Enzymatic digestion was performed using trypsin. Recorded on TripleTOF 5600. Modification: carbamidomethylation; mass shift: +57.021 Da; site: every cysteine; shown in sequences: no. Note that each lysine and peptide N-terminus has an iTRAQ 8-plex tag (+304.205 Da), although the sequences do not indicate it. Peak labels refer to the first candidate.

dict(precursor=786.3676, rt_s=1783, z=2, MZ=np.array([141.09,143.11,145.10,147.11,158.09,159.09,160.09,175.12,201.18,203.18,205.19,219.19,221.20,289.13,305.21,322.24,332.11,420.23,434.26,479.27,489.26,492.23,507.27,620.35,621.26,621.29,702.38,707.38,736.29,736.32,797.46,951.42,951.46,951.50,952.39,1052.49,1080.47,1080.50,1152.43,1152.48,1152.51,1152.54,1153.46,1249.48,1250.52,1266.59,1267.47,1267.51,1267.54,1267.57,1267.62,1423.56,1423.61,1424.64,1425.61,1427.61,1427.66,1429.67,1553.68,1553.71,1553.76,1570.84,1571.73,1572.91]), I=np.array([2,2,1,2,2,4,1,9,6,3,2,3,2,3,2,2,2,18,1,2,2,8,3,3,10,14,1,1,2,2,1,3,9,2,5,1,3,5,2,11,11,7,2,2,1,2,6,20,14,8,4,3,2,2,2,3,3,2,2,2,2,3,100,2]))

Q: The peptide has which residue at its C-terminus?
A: The residue is arginine (R).

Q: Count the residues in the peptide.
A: It contains 10 residues.

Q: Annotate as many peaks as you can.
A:
m/z 175.12: y1
m/z 492.23: y3
m/z 621.29: y4
m/z 736.32: y5
m/z 952.39: y7
m/z 1152.51: y9
m/z 420.23: b1
m/z 507.27: b2
m/z 620.35: b3
m/z 707.38: b4
m/z 951.46: b6
m/z 1080.50: b7
m/z 1266.59: b8
m/z 158.09: y1-NH3
m/z 289.13: y2-NH3
m/z 489.26: b2-H2O
m/z 479.27: a2
m/z 1571.73: p
m/z 332.11: int. SED
m/z 159.09: Imm-W

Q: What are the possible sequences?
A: DSLSEDEWMR, probability 99%

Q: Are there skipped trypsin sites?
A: None present.